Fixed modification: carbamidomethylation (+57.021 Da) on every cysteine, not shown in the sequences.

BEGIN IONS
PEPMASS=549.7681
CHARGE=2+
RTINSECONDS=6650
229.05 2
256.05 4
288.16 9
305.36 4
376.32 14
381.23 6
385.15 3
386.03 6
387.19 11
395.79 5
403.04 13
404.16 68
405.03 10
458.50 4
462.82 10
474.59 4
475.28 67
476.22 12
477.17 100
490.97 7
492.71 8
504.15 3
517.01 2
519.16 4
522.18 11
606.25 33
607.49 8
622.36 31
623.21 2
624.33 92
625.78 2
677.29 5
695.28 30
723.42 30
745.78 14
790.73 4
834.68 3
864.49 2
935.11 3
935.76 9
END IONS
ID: FQKAM(ox)DSQK, probability 0.35
Assignments: y4 at 477.17, y5 +M(ox) at 624.33, y6 +A at 695.28, b3 +FQK at 404.16, b4 +A at 475.28, b5 +M(ox) at 622.36, y6-H2O at 677.29, b3-H2O at 386.03, b3-NH3 at 387.19, a3 at 376.32, b3 13C at 405.03, b4 13C at 476.22, b5 13C at 623.21

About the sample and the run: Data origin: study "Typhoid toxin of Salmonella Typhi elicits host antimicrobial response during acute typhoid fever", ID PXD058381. This one is from Homo sapiens. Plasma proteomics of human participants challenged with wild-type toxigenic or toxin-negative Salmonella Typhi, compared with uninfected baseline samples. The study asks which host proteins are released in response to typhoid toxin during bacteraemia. The sample: material: blood plasma, immunodepleted of 14 abundant proteins. Digest: trypsin. Fragmentation was carried out by CID, with LTQ Orbitrap Elite as the instrument. Fragments were measured at unit resolution, so match them within 0.5 m/z.